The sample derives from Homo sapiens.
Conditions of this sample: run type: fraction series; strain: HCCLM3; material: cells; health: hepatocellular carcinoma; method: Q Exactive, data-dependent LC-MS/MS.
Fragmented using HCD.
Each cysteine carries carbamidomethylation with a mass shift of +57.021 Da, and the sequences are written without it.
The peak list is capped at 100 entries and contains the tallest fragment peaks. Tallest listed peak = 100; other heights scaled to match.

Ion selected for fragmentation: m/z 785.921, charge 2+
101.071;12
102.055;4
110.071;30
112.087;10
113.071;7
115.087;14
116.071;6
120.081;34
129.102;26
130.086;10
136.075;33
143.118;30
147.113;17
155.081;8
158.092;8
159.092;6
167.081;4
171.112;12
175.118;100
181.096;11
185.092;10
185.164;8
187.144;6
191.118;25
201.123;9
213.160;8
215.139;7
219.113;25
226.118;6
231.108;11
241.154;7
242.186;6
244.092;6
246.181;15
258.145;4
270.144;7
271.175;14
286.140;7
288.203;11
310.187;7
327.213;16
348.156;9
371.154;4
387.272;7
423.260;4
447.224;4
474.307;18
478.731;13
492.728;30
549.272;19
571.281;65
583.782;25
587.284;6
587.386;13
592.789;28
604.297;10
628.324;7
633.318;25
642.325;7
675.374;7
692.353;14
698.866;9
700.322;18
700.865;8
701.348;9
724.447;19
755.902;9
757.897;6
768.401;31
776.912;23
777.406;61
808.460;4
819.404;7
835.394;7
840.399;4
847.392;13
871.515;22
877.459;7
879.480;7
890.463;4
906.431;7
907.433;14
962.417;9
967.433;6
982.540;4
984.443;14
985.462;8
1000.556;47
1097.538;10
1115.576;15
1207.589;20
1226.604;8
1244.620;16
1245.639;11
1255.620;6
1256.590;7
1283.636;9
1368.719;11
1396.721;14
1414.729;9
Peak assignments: 175.12 is y1 | 288.20 is y2 | 387.27 is y3 | 474.31 is y4 | 587.39 is y5 | 724.45 is y6 | 871.52 is y7 | 1000.56 is y8 | 1115.58 is y9 | 1244.62 is y10 | 700.87 is y11^2 | 171.11 is b2 | 327.21 is b3 | 571.28 is b5 | 700.32 is b6 | 847.39 is b7 | 984.44 is b8 | 492.73 is b8^2 | 1097.54 is b9 | 549.27 is b9^2 | 592.79 is b10^2 | 1283.64 is b11 | 642.33 is b11^2 | 1396.72 is b12 | 698.87 is b12^2 | 158.09 is y1-NH3 | 271.18 is y2-NH3 | 982.54 is y8-H2O | 1226.60 is y10-H2O | 692.35 is y11-NH3^2 | 310.19 is b3-NH3 | 967.43 is b8-NH3 | 583.78 is b10-H2O^2 | 633.32 is b11-H2O^2 | 143.12 is a2 | 1368.72 is a12 | 776.91 is parent-H2O^2 | 777.41 is parent-NH3^2 | 185.16 is int. VI-CO | 201.12 is int. IS | 213.16 is int. VI | 102.06 is imm(E) | 110.07 is imm(H) | 112.09 is imm(R-NH3) | 120.08 is imm(F)
Rank 1: GLREDEFHISVIR, probability 99%
Formula: C69H111N21O21
Theoretical neutral mass: 1569.8263 Da
Share of listed intensity explained: 62%
Backbone bonds with an ion: 11 of 12
From protein: Choline kinase alpha (CHKA, P35790)
Position in protein: 105-117
Organism: Homo sapiens
Order not fixed by the main ion series: G1-L2